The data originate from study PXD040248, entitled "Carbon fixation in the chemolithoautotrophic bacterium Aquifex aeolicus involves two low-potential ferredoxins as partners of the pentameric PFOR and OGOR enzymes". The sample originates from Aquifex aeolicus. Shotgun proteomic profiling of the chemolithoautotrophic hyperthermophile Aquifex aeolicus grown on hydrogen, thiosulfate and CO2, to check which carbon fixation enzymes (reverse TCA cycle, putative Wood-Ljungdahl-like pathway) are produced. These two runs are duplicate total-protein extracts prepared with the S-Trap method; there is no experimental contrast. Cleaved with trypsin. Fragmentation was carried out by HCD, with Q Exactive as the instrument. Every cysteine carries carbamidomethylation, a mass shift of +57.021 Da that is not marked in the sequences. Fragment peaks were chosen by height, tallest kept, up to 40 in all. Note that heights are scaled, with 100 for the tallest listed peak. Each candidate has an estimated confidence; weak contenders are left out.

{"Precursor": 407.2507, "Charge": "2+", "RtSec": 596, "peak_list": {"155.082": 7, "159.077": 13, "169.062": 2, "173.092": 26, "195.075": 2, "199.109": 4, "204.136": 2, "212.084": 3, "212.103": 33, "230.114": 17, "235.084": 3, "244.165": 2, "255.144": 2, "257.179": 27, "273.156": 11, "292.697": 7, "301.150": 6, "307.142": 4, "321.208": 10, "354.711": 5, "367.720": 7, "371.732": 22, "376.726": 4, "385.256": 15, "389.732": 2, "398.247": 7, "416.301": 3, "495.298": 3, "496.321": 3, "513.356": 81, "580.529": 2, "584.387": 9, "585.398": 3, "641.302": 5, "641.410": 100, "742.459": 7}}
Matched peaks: y3 416.301; y4 513.356; y4^2+ 257.179; y5 584.387; y5^2+ 292.697; y6 641.410; y6^2+ 321.208; y7 742.459; y7^2+ 371.732; b2 173.092; b3 230.114; b4 301.150; y4-NH3 496.321; b2-H2O 155.082; b3-H2O 212.103; a4 273.156; prec-H2O^2+ 398.247; int TG 159.077
Shortlist:
#1 ATGAPIRK | firm
Calculated mass: 812.4868 Da
Mass error: +0.0 ppm
Cleavages seen: 5 of 7
Order taken from the database: I6-K8